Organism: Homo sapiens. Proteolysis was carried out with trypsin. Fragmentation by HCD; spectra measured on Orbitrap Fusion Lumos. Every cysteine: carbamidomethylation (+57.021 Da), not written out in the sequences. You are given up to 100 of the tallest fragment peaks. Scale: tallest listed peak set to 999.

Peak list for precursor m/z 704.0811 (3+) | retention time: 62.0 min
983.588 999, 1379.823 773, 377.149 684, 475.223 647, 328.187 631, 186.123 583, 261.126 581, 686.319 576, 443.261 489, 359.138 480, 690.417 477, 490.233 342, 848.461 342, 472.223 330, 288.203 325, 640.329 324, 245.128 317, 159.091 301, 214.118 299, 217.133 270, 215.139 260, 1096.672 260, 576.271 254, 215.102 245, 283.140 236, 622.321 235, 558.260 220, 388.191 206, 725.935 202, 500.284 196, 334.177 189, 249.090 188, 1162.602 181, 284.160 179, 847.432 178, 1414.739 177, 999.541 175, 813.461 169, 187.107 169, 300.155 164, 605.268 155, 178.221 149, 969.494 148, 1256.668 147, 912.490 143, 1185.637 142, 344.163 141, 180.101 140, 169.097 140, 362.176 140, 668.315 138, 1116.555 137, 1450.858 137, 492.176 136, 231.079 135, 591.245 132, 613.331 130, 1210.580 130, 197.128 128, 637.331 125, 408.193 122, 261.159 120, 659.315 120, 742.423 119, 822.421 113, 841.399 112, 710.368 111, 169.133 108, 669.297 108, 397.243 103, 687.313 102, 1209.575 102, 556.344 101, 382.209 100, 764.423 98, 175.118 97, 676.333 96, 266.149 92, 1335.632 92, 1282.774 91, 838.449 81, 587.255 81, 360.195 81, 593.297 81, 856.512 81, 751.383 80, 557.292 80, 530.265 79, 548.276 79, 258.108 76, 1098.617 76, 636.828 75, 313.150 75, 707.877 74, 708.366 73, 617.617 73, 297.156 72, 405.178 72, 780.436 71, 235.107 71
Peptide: NVSVFLAPSVLPLLEDKLR
Reliability: high, 99%
Molecular formula: C98H164N24O27 | Monoisotopic mass: 2109.2198 Da | Precursor error: +0.8 ppm | Backbone bonds with an ion: 9 of 18 | Source protein: Adenine nucleotide translocase lysine N-methyltransferase (ANTKMT, Q9BQD7) | Neutral mass: 2109.221 Da
Peak identities:
175.12 → y1
186.12 → a2
214.12 → b2
266.15 → PSV-H2O internal
283.14 → b3-H2O
284.16 → PSV internal
288.20 → y2
334.18 → SVF internal
382.21 → b4-H2O
397.24 → PSVL internal
530.27 → b5-NH3
690.42 → y12²⁺
725.94 → y13²⁺
983.59 → y8
1096.67 → y9
1282.77 → y11
1379.82 → y12
1450.86 → b14